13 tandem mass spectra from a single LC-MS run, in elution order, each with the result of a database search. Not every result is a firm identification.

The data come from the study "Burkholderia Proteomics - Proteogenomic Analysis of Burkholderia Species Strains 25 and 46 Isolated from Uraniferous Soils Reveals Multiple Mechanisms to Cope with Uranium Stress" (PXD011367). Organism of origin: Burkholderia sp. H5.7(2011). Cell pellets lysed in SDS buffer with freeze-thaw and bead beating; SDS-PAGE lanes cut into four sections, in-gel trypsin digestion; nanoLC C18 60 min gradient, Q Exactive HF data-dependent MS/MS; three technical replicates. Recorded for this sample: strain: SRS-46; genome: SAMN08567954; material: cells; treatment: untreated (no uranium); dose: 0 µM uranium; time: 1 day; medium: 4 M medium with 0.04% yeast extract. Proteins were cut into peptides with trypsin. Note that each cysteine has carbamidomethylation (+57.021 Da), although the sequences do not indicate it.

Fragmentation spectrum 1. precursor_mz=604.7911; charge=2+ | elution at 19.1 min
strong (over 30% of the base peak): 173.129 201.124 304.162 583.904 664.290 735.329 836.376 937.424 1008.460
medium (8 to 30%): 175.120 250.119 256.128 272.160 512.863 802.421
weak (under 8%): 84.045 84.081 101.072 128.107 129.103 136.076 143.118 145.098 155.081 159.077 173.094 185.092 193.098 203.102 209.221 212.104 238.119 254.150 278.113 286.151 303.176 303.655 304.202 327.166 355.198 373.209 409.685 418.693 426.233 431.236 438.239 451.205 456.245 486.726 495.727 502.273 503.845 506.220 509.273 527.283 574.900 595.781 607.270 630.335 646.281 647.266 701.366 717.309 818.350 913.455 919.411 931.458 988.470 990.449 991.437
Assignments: 175.120 y(1), 304.162 y(2), 506.220 y(4), 607.270 y(5), 664.290 y(6), 735.329 y(7), 836.376 y(8), 418.693 y(8)²⁺, 937.424 y(9), 1008.460 y(10), 201.124 b(2), 272.160 b(3), 373.209 b(4), 286.151 y(2)-H2O, 646.281 y(6)-H2O, 647.266 y(6)-NH3, 409.685 y(8)-H2O²⁺, 919.411 y(9)-H2O, 990.449 y(10)-H2O, 991.437 y(10)-NH3, 495.727 y(10)-H2O²⁺, 254.150 b(3)-H2O, 355.198 b(4)-H2O, 456.245 b(5)-H2O, 527.283 b(6)-H2O, 173.129 a(2), 595.781 parent-H2O²⁺, 145.098 internal AT-CO, 155.081 internal AT-H2O, 159.077 internal GT, 173.094 internal AT, 185.092 internal TT-H2O, 203.102 internal TT, 84.045 imm E-H2O
Call: TVATTAGTSDER
Certainty: near certain
Lower-ranked matches: none close
Mods: none; Calculated mass: 1207.5681 Da; Observed mass: 1207.568 Da; Order taken from the database: T1-V2, S9-D10

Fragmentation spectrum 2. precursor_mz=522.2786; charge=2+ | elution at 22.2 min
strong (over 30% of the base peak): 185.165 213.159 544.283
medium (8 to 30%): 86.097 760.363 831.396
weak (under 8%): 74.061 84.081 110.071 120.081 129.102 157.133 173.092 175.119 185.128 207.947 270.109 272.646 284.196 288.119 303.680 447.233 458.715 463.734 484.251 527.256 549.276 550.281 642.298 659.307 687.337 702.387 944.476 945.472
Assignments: 175.119 y(1), 447.233 y(4), 544.283 y(5), 272.646 y(5)²⁺, 659.307 y(6), 760.363 y(7), 831.396 y(8), 944.476 y(9), 213.159 b(2), 284.196 b(3), 527.256 y(5)-NH3, 463.734 y(9)-H2O²⁺, 185.165 a(2), 157.133 internal LA-CO, 173.092 internal AT, 185.128 internal LA, 270.109 internal DPG, 288.119 internal ATD, 74.061 imm T, 86.097 imm L/I
Call: VLATDPGSQR
Certainty: near certain
Lower-ranked matches: none close
Mods: none; Calculated mass: 1042.5407 Da; Protein match: Response regulator SirA (tusA, A0A081VDH0); Position in protein: 36-45; Observed mass: 1042.543 Da; Order taken from the database: G7-Q9

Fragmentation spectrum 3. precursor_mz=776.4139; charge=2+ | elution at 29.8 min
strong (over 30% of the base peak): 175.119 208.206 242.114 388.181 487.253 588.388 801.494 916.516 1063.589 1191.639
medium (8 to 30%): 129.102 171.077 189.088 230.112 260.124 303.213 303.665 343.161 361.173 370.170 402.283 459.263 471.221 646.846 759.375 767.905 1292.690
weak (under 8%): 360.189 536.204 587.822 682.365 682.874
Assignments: 175.119 y(1), 303.213 y(2), 402.283 y(3), 588.388 y(5), 801.494 y(7), 916.516 y(8), 1063.589 y(9), 1191.639 y(10), 1292.690 y(11), 646.846 y(11)²⁺, 682.365 y(12)²⁺, 189.088 b(2), 260.124 b(3), 361.173 b(4), 587.822 y(10)-NH3²⁺, 171.077 b(2)-H2O, 242.114 b(3)-H2O, 343.161 b(4)-H2O, 471.221 b(5)-H2O, 767.905 parent-NH3²⁺, 230.112 internal TQ, 388.181 internal SATQ
Call: TSATQFDNVSVVKR
Certainty: near certain
Lower-ranked matches: none close
Mods: none; Calculated mass: 1550.8053 Da; Observed mass: 1550.813 Da; Order taken from the database: T1-S2, N8-V9, S10-V11

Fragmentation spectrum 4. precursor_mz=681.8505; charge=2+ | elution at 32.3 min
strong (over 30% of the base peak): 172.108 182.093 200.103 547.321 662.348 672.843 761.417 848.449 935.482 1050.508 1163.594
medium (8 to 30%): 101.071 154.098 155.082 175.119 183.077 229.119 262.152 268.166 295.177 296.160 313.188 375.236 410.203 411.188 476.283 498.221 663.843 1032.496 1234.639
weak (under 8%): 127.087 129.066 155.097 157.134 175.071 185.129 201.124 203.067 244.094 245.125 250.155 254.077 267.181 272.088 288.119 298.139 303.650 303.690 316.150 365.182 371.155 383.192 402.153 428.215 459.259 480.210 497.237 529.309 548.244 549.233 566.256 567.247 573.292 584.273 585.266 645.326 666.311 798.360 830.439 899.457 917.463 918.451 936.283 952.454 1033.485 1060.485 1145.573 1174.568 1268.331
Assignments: 175.119 y(1), 262.152 y(2), 375.236 y(3), 476.283 y(4), 547.321 y(5), 662.348 y(6), 761.417 y(7), 848.449 y(8), 935.482 y(9), 1050.508 y(10), 1163.594 y(11), 1234.639 y(12), 200.103 b(2), 313.188 b(3), 428.215 b(4), 245.125 y(2)-NH3, 459.259 y(4)-NH3, 529.309 y(5)-H2O, 645.326 y(6)-NH3, 830.439 y(8)-H2O, 917.463 y(9)-H2O, 918.451 y(9)-NH3, 1032.496 y(10)-H2O, 1033.485 y(10)-NH3, 1145.573 y(11)-H2O, 573.292 y(11)-H2O²⁺, 182.093 b(2)-H2O, 183.077 b(2)-NH3, 295.177 b(3)-H2O, 296.160 b(3)-NH3, 410.203 b(4)-H2O, 411.188 b(4)-NH3, 497.237 b(5)-H2O, 498.221 b(5)-NH3, 584.273 b(6)-H2O, 798.360 b(8)-H2O, 101.071 a(1), 172.108 a(2), 672.843 parent-H2O²⁺, 157.134 internal AI-CO, 175.071 internal SS, 185.129 internal AI, 201.124 internal LS, 203.067 internal DS, 229.119 internal ID, 288.119 internal DAT, 298.139 internal IDS-H2O, 316.150 internal IDS
Call: QAIDSSVDATLSR
Certainty: near certain
Lower-ranked matches: none close
Mods: none; Calculated mass: 1361.6787 Da; Observed mass: 1361.686 Da; Order taken from the database: none

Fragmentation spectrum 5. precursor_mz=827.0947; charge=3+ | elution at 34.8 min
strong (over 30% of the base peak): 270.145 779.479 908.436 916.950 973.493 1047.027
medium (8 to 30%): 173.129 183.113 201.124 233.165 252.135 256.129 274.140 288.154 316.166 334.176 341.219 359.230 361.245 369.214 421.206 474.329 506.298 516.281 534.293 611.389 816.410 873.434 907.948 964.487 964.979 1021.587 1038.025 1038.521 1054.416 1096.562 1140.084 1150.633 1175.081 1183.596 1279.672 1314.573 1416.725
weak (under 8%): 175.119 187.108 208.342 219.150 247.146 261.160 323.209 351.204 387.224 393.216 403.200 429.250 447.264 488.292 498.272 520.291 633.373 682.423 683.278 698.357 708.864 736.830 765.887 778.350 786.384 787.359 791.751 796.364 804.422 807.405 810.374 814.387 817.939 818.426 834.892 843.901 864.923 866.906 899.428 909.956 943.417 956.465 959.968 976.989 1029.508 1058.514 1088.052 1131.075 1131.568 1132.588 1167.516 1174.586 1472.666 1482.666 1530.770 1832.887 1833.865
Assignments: 361.245 y(3), 474.329 y(4), 611.389 y(5), 682.423 y(6), 779.479 y(7), 1021.587 y(9), 1150.633 y(10), 1279.672 y(11), 1416.725 y(12), 708.864 y(12)²⁺, 1530.770 y(13), 765.887 y(13)²⁺, 816.410 y(14)²⁺, 873.434 y(15)²⁺, 1832.887 y(16), 916.950 y(16)²⁺, 973.493 y(17)²⁺, 1047.027 y(18)²⁺, 1096.562 y(19)²⁺, 1140.084 y(20)²⁺, 1183.596 y(21)²⁺, 201.124 b(2), 288.154 b(3), 387.224 b(4), 534.293 b(5), 899.428 b(16)²⁺, 807.405 y(14)-H2O²⁺, 864.923 y(15)-NH3²⁺, 907.948 y(16)-H2O²⁺, 908.436 y(16)-NH3²⁺, 964.487 y(17)-H2O²⁺, 964.979 y(17)-NH3²⁺, 1038.025 y(18)-H2O²⁺, 1038.521 y(18)-NH3²⁺, 1088.052 y(19)-NH3²⁺, 1131.075 y(20)-H2O²⁺, 1131.568 y(20)-NH3²⁺, 1174.586 y(21)-H2O²⁺, 1175.081 y(21)-NH3²⁺, 183.113 b(2)-H2O, 270.145 b(3)-H2O, 369.214 b(4)-H2O, 516.281 b(5)-H2O, 778.350 b(14)-NH3²⁺, 173.129 a(2), 359.230 a(4), 506.298 a(5), 187.108 internal SV, 219.150 internal VF-CO, 233.165 internal FI-CO, 247.146 internal VF, 256.129 internal SSV-H2O, 261.160 internal FI, 274.140 internal SSV, 316.166 internal SVF-H2O, 334.176 internal SVF, 421.206 internal SSVF, 447.264 internal SVFI, 520.291 internal PAHLT, 633.373 internal PAHLTL
Call: LSSVFISNTNHEENQPAHLTLK
Certainty: near certain
Lower-ranked matches: none close
Mods: none; Calculated mass: 2478.2503 Da; Observed mass: 2478.262 Da; Order taken from the database: N14-Q15, T20-K22

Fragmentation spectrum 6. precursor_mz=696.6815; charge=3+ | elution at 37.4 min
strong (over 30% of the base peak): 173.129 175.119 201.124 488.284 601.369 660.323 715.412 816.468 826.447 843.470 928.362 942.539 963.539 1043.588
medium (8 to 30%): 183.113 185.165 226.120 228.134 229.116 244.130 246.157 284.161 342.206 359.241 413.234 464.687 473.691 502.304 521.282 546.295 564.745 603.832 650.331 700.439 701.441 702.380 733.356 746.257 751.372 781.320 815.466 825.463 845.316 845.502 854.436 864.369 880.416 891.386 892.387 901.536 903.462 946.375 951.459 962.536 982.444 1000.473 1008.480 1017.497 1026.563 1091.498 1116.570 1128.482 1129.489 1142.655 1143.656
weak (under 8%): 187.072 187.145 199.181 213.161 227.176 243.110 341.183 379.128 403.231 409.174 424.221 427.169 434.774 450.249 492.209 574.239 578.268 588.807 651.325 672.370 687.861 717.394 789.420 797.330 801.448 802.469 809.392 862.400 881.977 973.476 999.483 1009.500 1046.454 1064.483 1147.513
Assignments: 175.119 y(1), 246.157 y(2), 359.241 y(3), 488.284 y(4), 601.369 y(5), 715.412 y(6), 843.470 y(7), 942.539 y(8), 1043.588 y(9), 1142.655 y(10), 746.257 b(7), 946.375 b(9), 473.691 b(9)²⁺, 825.463 y(7)-H2O, 826.447 y(7)-NH3, 413.234 y(7)-H2O²⁺, 1026.563 y(9)-NH3, 928.362 b(9)-H2O, 464.687 b(9)-H2O²⁺, 1128.482 b(11)-H2O, 564.745 b(11)-H2O²⁺, 173.129 internal VT-CO, 183.113 internal VT-H2O, 201.124 internal VT, 228.134 internal VQ, 243.110 internal QN, 1129.489 b(11)-H2O M+1, 1143.656 y(10) M+1
Call: MTGHM(ox)GDVTVTVQNLEIAR
Certainty: very likely
Lower-ranked matches: M(ox)TGHMGDVTVTVQNLEIAR [long shot]
Positional isomers that this scan does not fully resolve.
Mods: oxidation on M5; Calculated mass: 2087.0140 Da; Observed mass: 2087.023 Da; Order taken from the database: M1-D7, V8-T9

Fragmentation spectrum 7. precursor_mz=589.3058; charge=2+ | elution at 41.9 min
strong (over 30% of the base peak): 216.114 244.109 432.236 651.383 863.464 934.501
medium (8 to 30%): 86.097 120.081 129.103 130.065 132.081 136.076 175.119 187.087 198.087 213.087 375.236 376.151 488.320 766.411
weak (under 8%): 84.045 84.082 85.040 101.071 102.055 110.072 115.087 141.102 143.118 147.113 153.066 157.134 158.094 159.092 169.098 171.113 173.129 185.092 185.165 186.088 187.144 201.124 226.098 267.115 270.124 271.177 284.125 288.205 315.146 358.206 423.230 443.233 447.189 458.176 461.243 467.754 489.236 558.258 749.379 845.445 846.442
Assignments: 175.119 y(1), 288.205 y(2), 375.236 y(3), 488.320 y(4), 651.383 y(5), 766.411 y(6), 863.464 y(7), 432.236 y(7)²⁺, 934.501 y(8), 467.754 y(8)²⁺, 244.109 b(2), 315.146 b(3), 158.094 y(1)-NH3, 271.177 y(2)-NH3, 358.206 y(3)-NH3, 749.379 y(6)-NH3, 845.445 y(7)-H2O, 846.442 y(7)-NH3, 423.230 y(7)-H2O²⁺, 226.098 b(2)-H2O, 216.114 a(2), 141.102 internal AP-CO, 169.098 internal AP, 173.129 internal IS-CO, 185.092 internal PD-CO, 201.124 internal IS, 213.087 internal PD, 284.125 internal APD, 376.151 internal PDY, 447.189 internal APDY, 489.236 internal PDYI, 86.097 imm L/I, 136.076 imm Y, 159.092 imm W
Call: GWAPDYISIR
Certainty: likely
Lower-ranked matches: GWAPDYLSIR [long shot]
Mass alone cannot separate the I and L versions.
Observed mass: 1176.597 Da

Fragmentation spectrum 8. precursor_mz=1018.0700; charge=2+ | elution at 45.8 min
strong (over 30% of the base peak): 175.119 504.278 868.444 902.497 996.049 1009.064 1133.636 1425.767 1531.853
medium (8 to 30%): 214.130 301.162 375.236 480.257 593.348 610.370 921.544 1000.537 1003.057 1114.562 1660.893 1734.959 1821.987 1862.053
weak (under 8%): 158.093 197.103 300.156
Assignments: 175.119 y(1), 375.236 y(3), 504.278 y(4), 902.497 y(8), 1425.767 y(13), 1734.959 y(16), 1821.987 y(17), 214.130 b(2), 301.162 b(3), 610.370 b(6), 1133.636 b(11), 1531.853 b(15), 1660.893 b(16), 158.093 y(1)-NH3, 197.103 b(2)-NH3, 480.257 b(5)-NH3, 593.348 b(6)-NH3, 1009.064 parent-H2O²⁺, 300.156 internal DAI
Call: GRSPVLPITPDAIVDETVR
Certainty: very likely
Lower-ranked matches: none close
Mods: none; Calculated mass: 2034.1110 Da; Observed mass: 2034.125 Da; Order taken from the database: G1-R2, P4-L6, P7-D11, A12-D15, T17-V18

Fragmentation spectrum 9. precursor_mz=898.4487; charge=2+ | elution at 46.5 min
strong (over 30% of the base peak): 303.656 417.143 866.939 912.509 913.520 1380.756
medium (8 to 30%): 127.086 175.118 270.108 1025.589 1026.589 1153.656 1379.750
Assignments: 175.118 y(1), 912.509 y(8), 1025.589 y(9), 1153.656 y(10), 1379.750 y(12), 270.108 b(3), 417.143 b(4), 127.086 a(2)
Call: GPDM(ox)PEQLPIDEVLAR
Certainty: toss-up
Lower-ranked matches: GPDM(ox)PEQLPLDEVLAR [toss-up]
Mass alone cannot separate the I and L versions.
Observed mass: 1794.883 Da

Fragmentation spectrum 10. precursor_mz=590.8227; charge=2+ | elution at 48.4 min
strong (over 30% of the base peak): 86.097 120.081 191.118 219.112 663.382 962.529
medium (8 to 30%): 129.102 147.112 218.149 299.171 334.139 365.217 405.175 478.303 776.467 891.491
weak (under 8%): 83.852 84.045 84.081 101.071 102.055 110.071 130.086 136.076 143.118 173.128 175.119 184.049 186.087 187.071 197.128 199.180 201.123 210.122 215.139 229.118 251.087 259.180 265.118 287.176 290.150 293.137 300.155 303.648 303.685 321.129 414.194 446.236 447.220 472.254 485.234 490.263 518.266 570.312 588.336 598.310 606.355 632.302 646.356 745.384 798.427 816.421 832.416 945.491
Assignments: 147.112 y(1), 218.149 y(2), 365.217 y(3), 478.303 y(4), 606.355 y(5), 303.685 y(5)²⁺, 663.382 y(6), 776.467 y(7), 891.491 y(8), 962.529 y(9), 219.112 b(2), 290.150 b(3), 405.175 b(4), 518.266 b(5), 816.421 b(8), 129.102 y(1)-H2O, 130.086 y(1)-NH3, 201.123 y(2)-NH3, 646.356 y(6)-NH3, 945.491 b(9)-H2O, 191.118 a(2), 490.263 a(5), 186.087 internal GQ, 187.071 internal AD, 229.118 internal DI, 299.171 internal IGQ, 300.155 internal ADI, 334.139 internal FAD, 446.236 internal GQLF, 447.220 internal FADI, 84.045 imm Q-NH3, 84.081 imm K-NH3, 86.097 imm L/I, 101.071 imm Q, 120.081 imm F
Call: AFADIGQLFAK
Certainty: near certain
Lower-ranked matches: none close
Mods: none; Calculated mass: 1179.6288 Da; Observed mass: 1179.631 Da; Order taken from the database: A1-F2

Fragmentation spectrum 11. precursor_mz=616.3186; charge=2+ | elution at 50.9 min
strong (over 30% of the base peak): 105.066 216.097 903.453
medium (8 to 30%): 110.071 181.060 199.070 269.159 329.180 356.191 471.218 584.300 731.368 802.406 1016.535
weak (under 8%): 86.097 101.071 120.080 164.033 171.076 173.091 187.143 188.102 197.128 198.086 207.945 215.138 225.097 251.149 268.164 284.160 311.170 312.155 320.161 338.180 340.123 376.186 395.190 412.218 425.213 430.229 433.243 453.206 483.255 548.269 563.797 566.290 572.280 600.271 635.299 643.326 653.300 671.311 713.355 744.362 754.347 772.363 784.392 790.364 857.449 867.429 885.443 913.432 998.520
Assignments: 269.159 y(2), 356.191 y(3), 471.218 y(4), 584.300 y(5), 731.368 y(6), 802.406 y(7), 903.453 y(8), 1016.535 y(9), 216.097 b(2), 329.180 b(3), 430.229 b(4), 251.149 y(2)-H2O, 338.180 y(3)-H2O, 453.206 y(4)-H2O, 566.290 y(5)-H2O, 713.355 y(6)-H2O, 784.392 y(7)-H2O, 885.443 y(8)-H2O, 998.520 y(9)-H2O, 563.797 y(10)-H2O²⁺, 198.086 b(2)-H2O, 199.070 b(2)-NH3, 311.170 b(3)-H2O, 312.155 b(3)-NH3, 412.218 b(4)-H2O, 483.255 b(5)-H2O, 188.102 a(2), 173.091 internal TA, 187.143 internal LT-CO, 197.128 internal LT-H2O, 215.138 internal LT, 225.097 internal SH, 320.161 internal TAF, 340.123 internal DSH, 376.186 internal FLD, 433.243 internal LTAF, 86.097 imm L/I, 101.071 imm Q, 110.071 imm H, 120.080 imm F
Call: SQLTAFLDSHL
Certainty: near certain
Lower-ranked matches: none close
Mods: none; Calculated mass: 1230.6245 Da; Protein match: Thioredoxin (BGV66_23190, A0A106WB74); Position in protein: 98-108; Observed mass: 1230.623 Da; Order taken from the database: S1-Q2, H10-L11

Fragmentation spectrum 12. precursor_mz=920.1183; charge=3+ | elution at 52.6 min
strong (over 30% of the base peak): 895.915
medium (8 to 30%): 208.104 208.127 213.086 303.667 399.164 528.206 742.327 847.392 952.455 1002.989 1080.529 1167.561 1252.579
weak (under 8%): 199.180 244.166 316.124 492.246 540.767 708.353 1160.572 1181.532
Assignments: 492.246 y(8)²⁺, 1080.529 y(9), 540.767 y(9)²⁺, 1167.561 y(10), 708.353 y(12)²⁺, 847.392 y(14)²⁺, 895.915 y(15)²⁺, 952.455 y(16)²⁺, 1002.989 y(17)²⁺, 199.180 a(2), 213.086 internal PD, 316.124 internal WE, 399.164 internal PDW, 528.206 internal PDWE
Call: LLPDWETLPYDTFSPHQDLVSER
Certainty: very likely
Lower-ranked matches: none close
Mods: none; Calculated mass: 2757.3286 Da; Observed mass: 2757.333 Da; Order taken from the database: L1-E6, Y10-D11, T12-F13, H16-R23

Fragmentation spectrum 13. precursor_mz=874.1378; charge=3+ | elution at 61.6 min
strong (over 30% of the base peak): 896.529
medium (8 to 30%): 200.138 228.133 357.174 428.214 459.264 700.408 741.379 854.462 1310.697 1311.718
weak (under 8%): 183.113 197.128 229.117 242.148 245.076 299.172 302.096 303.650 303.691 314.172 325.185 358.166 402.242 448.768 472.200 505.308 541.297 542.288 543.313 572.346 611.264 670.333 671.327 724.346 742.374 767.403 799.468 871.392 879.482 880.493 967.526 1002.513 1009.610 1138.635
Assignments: 402.242 y(4), 459.264 y(5), 572.346 y(6), 700.408 y(7), 799.468 y(8), 896.529 y(9), 448.768 y(9)²⁺, 1009.610 y(10), 505.308 y(10)²⁺, 1138.635 y(11), 228.133 b(2), 357.174 b(3), 428.214 b(4), 541.297 b(5), 670.333 b(6), 741.379 b(7), 854.462 b(8), 1310.697 b(12), 879.482 y(9)-NH3, 967.526 y(19)-NH3²⁺, 724.346 b(7)-NH3, 200.138 a(2), 197.128 internal PV, 229.117 internal LD, 242.148 internal QL, 245.076 internal DE, 299.172 internal QLG, 302.096 internal GDE, 314.172 internal LEA, 325.185 internal PVQ
Call: NLEAIEAILDEVGDEIPVQLGGGIR
Certainty: near certain
Lower-ranked matches: none close
Mods: none; Calculated mass: 2619.3756 Da; Observed mass: 2619.392 Da; Order taken from the database: N1-L2, L9-V12, G13-D14, G22-R25